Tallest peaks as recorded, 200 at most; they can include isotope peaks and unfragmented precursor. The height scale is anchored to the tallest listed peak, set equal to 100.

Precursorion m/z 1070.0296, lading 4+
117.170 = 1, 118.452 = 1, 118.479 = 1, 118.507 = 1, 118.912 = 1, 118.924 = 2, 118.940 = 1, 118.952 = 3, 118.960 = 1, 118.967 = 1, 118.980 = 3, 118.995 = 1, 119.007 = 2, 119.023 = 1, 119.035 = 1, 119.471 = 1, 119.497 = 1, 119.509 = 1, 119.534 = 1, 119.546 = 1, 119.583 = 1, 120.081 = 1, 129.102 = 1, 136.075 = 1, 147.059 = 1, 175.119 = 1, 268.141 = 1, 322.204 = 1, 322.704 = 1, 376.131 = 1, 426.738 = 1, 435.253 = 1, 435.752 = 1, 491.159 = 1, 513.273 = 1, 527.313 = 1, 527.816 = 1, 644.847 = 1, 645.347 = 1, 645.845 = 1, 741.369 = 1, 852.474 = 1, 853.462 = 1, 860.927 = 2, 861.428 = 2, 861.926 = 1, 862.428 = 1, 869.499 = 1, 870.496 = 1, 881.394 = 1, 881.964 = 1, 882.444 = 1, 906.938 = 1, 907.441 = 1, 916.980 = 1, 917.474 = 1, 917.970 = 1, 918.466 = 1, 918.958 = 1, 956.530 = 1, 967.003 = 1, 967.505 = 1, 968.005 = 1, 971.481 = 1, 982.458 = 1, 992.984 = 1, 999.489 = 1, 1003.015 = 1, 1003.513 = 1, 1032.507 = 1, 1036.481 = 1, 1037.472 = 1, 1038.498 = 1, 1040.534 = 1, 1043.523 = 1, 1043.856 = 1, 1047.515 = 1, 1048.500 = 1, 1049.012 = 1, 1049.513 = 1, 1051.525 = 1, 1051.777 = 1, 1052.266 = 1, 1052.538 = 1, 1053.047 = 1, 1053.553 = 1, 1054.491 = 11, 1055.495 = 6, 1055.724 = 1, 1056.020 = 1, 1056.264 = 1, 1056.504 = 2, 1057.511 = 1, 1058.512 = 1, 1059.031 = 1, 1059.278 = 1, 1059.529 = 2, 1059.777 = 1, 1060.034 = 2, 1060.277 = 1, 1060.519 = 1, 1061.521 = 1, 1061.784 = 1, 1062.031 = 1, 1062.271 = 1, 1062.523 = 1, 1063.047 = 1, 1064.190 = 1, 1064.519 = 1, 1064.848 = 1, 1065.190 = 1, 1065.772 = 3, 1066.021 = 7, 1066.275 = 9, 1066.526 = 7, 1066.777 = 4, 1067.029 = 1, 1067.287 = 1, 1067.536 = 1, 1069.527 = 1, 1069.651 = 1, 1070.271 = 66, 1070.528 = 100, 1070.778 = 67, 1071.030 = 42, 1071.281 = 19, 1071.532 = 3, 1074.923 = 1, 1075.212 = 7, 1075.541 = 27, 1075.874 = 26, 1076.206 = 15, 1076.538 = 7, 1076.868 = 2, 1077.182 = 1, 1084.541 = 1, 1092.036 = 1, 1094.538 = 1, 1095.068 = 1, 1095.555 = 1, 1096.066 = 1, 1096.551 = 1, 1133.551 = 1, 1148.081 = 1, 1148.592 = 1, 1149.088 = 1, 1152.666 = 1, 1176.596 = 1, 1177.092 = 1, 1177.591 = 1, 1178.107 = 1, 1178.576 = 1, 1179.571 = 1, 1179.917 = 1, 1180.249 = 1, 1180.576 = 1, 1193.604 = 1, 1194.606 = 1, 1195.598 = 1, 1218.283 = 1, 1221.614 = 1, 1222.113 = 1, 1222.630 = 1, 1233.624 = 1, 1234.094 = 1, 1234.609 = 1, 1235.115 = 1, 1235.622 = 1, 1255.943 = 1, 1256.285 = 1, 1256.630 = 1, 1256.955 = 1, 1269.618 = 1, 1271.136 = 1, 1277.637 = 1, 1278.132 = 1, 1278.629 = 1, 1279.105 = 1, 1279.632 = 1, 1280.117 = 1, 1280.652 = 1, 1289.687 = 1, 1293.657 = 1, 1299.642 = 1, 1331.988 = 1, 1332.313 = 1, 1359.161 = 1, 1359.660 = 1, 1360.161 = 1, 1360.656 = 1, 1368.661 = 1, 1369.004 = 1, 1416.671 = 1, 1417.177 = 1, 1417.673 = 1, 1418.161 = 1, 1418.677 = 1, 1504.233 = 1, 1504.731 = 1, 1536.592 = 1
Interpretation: QRVENNPTDPQTRFELGQALFDCGNYTEAIPELQRAR
Est. probability: 90%
Next best: none close
Modified residues: none
Formula: C183H286N56O61S
Theoretical neutral mass: 4276.0720 Da
Precursor mass error: +4.0 ppm
Bond coverage: 12 of 36
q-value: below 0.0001
From protein: Tetratricopeptide repeat protein (Amuc_1443, B2UKZ2)
Position in protein: 333-369
Observed mass: 4276.089 Da
Fragment annotation: imm. F (120.081), imm. Y (136.075), y1 (175.119), b2-NH3 (268.141), y5++ (322.204), y5++ M+1 (322.704), y7-NH3++ (426.738), y7++ (435.253), y7++ M+1 (435.752), b4 (513.273), y9++ (527.313), y9++ M+1 (527.816), b6 (741.369), y7-NH3 (852.474), y15++ (860.927), y15++ M+1 (861.428), y15++ M+2 (861.926), y15++ M+3 (862.428), y7 (869.499), y7 M+1 (870.496), b15++ (906.938), b15++ M+1 (907.441), b9-H2O (1036.481), b18-NH3++ (1047.515), b9 (1054.491), b9 M+1 (1055.495), b18++ (1056.020), prec-NH3++++ (1065.772), prec-NH3++++ M+1 (1066.021), prec-NH3++++ M+2 (1066.275), prec-NH3++++ M+3 (1066.526), y28+++ (1075.212), b20++ (1148.081), b20++ M+1 (1148.592), b20++ M+2 (1149.088), b21++ (1221.614), b21++ M+1 (1222.113)

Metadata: This one is from Akkermansia muciniphila ATCC BAA-835. Experimental condition: strain: MucT (ATCC BAA-835); material: cells; medium: basal medium; treatment: vehicle control; time: 21 h. Protease used: trypsin. Instrument = Orbitrap Exploris 480; fragmentation = HCD.